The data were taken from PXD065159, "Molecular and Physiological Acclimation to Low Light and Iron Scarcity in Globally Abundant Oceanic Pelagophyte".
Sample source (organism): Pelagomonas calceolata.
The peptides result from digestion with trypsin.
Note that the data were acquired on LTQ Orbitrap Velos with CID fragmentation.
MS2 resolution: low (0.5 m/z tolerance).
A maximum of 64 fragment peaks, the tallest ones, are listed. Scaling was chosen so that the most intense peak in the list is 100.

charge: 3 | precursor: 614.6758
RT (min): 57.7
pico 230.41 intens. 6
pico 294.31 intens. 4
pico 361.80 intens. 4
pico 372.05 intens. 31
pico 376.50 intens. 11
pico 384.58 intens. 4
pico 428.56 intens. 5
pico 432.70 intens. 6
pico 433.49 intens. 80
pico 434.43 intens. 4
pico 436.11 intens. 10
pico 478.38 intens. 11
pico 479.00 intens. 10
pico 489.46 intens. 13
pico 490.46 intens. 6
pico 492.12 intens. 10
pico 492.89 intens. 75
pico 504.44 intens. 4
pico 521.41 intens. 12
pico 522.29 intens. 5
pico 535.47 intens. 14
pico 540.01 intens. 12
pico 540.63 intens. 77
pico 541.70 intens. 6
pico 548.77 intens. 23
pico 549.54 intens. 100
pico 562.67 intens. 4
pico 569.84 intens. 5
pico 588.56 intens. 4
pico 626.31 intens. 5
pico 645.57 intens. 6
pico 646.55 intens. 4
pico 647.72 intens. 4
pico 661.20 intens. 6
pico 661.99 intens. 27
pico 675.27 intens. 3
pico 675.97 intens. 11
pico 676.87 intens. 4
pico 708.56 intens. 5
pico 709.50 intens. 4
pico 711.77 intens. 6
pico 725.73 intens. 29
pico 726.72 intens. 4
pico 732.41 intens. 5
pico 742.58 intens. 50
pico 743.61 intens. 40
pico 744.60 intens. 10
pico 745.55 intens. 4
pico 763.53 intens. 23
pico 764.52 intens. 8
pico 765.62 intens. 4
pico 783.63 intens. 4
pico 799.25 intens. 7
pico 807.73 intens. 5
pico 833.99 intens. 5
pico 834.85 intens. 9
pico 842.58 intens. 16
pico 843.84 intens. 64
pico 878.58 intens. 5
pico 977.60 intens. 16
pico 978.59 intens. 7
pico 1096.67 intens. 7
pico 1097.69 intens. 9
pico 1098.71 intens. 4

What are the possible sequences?
[TMT6plex]-K[TMT6plex]YDVDLEQFAR 0.99

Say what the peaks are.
{"b(1)^2": 294.31, "b(3)^2": 433.49, "y(8)^2": 489.46, "y(4)-NH3": 504.44, "y(4)": 521.41, "y(4) isotope": 522.29, "b(5)^2": 540.63, "b(8)^2": 725.73, "y(6)": 763.53, "y(6) isotope": 764.52, "b(9)^2": 799.25, "b(10)^2": 834.85, "y(7)": 878.58, "y(8)": 977.60, "y(8) isotope": 978.59}

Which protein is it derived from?
50S ribosomal protein L28 (PCAL00307_LOCUS3000, A0A7S3ZMH3), residues 207 to 217 (not unique: other genes encoding it, 1).